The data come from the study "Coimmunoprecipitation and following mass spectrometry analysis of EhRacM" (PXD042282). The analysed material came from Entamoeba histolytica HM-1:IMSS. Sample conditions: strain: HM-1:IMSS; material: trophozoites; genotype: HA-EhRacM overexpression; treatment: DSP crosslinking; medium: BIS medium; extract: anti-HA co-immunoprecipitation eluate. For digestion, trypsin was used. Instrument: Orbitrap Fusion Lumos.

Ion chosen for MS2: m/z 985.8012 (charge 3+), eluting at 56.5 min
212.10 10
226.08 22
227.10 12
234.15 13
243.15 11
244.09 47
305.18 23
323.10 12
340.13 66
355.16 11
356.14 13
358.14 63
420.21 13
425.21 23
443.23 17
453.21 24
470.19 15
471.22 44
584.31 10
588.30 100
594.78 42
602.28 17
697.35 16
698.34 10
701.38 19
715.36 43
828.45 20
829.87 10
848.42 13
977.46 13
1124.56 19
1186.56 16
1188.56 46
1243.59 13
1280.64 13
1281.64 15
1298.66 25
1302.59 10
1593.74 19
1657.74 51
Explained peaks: 234.15: y2, 305.18: y3, 420.21: y4, 588.30: y6, 701.38: y7, 848.42: y8, 977.46: y9, 1188.56: y11, 594.78: y11 2+, 1302.59: y12, 1657.74: y15, 1186.56: y21 2+, 244.09: b2, 358.14: b3, 471.22: b4, 584.31: b5, 1298.66: b11, 1124.56: y11-CH4SO, 1593.74: y15-CH4SO, 226.08: b2-H2O, 340.13: b3-H2O, 453.21: b4-H2O, 1280.64: b11-H2O, 1281.64: b11-NH3, 443.23: a4, 212.10: internal-NP, 227.10: internal-PE, 243.15: internal-NK, 355.16: internal-PADA, 356.14: internal-PEE, 470.19: internal-PEEN
Peptide: ENNLITEENKLPEENPNEM[+15.9949]LPADASK
Chance of being right: 99%
Calculated monoisotopic mass: 2954.3815 Da; Precursor mass error: +0.1 ppm; Share of listed intensity explained: 83%; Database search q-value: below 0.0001; Protein: Actin, putative (EHI_008780, C4M0P2); Protein's organism: Entamoeba histolytica